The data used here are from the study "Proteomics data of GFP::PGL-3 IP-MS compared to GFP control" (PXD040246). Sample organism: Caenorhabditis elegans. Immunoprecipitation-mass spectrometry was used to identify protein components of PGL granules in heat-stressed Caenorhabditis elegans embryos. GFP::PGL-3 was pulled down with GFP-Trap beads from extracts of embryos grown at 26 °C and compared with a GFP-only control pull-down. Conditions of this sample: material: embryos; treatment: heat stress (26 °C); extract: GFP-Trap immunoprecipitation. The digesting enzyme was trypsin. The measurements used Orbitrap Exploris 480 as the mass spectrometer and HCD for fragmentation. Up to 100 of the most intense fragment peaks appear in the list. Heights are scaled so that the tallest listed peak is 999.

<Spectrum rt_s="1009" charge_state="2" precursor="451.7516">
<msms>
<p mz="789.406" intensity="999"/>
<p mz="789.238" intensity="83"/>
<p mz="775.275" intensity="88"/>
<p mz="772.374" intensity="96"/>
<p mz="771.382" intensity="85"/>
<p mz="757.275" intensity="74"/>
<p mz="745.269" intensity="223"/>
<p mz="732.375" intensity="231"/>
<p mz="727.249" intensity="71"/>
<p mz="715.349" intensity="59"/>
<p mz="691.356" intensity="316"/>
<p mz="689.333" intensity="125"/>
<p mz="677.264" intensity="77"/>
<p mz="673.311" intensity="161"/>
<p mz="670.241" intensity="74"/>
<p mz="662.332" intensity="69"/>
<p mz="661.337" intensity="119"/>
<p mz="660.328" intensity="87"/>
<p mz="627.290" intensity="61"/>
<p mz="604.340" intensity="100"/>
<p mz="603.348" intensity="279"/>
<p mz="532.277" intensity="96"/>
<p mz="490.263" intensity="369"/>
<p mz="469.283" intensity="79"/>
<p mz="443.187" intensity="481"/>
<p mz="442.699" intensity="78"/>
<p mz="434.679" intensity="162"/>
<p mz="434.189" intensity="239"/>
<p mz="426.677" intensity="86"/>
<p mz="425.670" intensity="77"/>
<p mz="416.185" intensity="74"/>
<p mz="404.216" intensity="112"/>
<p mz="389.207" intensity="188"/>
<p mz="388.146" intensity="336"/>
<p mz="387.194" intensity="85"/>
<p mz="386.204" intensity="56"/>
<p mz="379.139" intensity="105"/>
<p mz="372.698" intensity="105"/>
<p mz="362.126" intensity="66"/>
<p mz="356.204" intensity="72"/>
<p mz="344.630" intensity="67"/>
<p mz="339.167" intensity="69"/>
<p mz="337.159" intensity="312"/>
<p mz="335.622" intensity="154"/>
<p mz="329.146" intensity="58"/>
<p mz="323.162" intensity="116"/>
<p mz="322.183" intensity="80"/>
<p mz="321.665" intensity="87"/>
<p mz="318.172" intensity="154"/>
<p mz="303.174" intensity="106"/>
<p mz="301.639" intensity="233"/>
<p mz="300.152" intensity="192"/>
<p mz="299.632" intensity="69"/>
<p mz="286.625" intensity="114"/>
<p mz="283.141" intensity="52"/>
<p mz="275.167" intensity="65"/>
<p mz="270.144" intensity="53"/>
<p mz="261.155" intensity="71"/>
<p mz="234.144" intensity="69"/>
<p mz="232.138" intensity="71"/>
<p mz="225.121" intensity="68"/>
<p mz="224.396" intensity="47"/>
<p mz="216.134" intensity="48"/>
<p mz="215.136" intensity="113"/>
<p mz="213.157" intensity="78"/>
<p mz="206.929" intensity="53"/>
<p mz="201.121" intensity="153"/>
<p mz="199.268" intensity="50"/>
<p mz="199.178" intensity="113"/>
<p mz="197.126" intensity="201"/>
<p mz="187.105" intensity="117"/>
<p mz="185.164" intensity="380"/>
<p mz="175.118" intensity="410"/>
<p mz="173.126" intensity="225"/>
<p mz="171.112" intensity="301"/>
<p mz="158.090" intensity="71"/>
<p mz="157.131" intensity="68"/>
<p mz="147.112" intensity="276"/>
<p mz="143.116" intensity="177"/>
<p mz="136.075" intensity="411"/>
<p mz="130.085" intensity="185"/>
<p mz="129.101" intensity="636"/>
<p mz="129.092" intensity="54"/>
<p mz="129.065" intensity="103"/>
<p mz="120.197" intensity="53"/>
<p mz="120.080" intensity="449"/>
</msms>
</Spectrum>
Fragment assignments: 147.112 y1 +K | 261.155 y2 +N | 318.172 y3 +G | 389.207 y4 +A | 490.263 y5 +T | 603.348 y6 +L | 732.375 y7 +E | 789.406 y8 +G | 171.112 b2 +IG | 300.152 b3 +E | 129.101 y1-18 | 130.085 y1-17 | 715.349 y7-17 | 771.382 y8-18 | 772.374 y8-17 | 386.204 y8-18^2 | 143.116 a2
Sequences that fit:
1. IGELTAGNK (prob. 0.99)
Mods: none
Elemental formula: C38H67N11O14
Mass error: +1.9 ppm
Explained intensity: 33%
Cleavages seen: 8 of 8
Residues whose order the peaks leave open: none